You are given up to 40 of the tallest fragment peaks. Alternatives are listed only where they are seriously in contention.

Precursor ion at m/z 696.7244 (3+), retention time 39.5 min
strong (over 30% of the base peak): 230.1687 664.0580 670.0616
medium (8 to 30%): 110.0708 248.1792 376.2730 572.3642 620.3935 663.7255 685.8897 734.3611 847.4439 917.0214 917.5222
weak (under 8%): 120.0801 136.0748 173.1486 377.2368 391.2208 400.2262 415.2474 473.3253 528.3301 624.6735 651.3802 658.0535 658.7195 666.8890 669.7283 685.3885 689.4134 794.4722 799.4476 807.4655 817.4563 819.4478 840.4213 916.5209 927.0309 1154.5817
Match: (+229.16)-FGGENIPK(+229.16)S(+79.97)PFK(+229.16)
Confidence: very high, 99%
Could also be: n/a
Molecular formula: C86[13C]12H154N18[15N]3O26P
Species: Danio rerio
Precursor neutral mass: 2087.151 Da
Order not fixed by the main ion series: G2-N5, P7-K8, P10-F11
Matched peaks:
120.0801	immonium F
230.1687	cleaved tag
376.2730	y1
377.2368	b1
572.3642	y6-H3PO4(2+)
620.3935	y3
651.3802	b8(2+)
664.0580	precursor-H3PO4(3+)
685.8897	b9-H3PO4(2+)
689.4134	y4-H3PO4
734.3611	b5
807.4655	y11-H3PO4(2+)
819.4478	a6
847.4439	b6

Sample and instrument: The sample derives from Danio rerio. Sample details: material: liver; extract: IMAC phosphopeptide enrichment; tmt mix: wild type and elovl6 knockout livers. Proteins were subjected to digestion with trypsin. Fragmentation was carried out by HCD, with Q Exactive Plus as the instrument.